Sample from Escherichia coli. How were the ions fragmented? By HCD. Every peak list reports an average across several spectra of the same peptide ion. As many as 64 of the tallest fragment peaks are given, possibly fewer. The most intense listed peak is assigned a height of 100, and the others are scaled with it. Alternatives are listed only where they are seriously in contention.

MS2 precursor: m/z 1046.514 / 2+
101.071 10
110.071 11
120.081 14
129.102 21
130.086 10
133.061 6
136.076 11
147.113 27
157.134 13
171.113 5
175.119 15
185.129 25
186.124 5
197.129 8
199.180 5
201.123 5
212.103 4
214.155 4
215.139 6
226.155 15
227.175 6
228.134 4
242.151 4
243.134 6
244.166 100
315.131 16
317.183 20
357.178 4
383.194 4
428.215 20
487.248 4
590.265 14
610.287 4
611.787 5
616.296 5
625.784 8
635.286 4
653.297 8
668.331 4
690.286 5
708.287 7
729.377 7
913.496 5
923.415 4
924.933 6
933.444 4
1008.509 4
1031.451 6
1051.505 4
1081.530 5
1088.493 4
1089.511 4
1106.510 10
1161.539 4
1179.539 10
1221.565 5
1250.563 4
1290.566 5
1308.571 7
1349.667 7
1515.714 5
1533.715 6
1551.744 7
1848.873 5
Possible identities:
  IADQISDAVLDAILEQDPK, carrying a potassium ion in place of a proton (+37.956 Da) at an undetermined site 0.99
Assignments: 101.071 -> imm Q; 129.102 -> y1-H2O; 130.086 -> y1-NH3; 147.113 -> y1; 157.134 -> a2; 171.113 -> AV internal; 185.129 -> b2; 199.180 -> IL-CO internal; 201.123 -> IS internal; 214.155 -> QI-CO internal; 215.139 -> LE-CO internal; 226.155 -> y2-H2O; 227.175 -> IL internal; 242.151 -> QI internal; 243.134 -> LE internal; 244.166 -> y2; 315.131 -> ADQ internal; 357.178 -> DQI internal; 428.215 -> b4; 487.248 -> y4; 616.296 -> y5; 729.377 -> y6; 913.496 -> y8; 1161.539 -> b11-H2O; 1179.539 -> b11; 1250.563 -> b12; 1533.715 -> y14-H2O; 1551.744 -> y14; 1848.873 -> b17